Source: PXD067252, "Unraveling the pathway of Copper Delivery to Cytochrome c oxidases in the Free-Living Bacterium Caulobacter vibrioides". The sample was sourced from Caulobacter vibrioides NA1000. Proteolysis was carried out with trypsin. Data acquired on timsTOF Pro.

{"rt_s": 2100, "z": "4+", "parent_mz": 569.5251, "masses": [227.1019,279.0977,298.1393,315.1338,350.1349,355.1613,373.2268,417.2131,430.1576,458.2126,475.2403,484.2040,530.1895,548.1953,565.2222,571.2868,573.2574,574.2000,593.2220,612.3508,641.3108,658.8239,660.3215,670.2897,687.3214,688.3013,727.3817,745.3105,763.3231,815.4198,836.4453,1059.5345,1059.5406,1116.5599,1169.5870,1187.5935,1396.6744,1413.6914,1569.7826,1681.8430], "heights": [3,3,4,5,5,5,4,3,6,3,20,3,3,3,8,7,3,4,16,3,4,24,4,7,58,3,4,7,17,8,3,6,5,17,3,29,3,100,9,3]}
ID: DQADYIGVPEAGPFKPDHYR 99%
Mods: none
Calculated mass: 2274.0705 Da
Error: +0.3 ppm
Explained intensity: 88%
Protein's organism: Caulobacter vibrioides
Measured neutral mass: 2274.071 Da
Stretches of unproven order: D1-A3, P13-F14, P16-D17, H18-R20
Annotation: 1413.69: y12+, 687.32: y5+, 1187.59: y10+, 658.82: y11++, 475.24: y3+, 763.32: b7+, 1116.56: y9+, 593.22: b5+, 1569.78: y14+, 815.42: y6+, 565.22: a5+, 670.29: y5-NH3+, 745.31: b7-H2O+, 430.16: b4+, 1059.53: y8+, 315.13: b3+, 355.16: int. PEAG, 350.13: int. ADY, 373.23: int. PFK, 298.14: int. PEA, 1169.59: y10-H2O+, 227.10: int. PE, 1396.67: y12-NH3+, 458.21: y3-NH3+, 279.10: int. DY, 688.30: b6-H2O+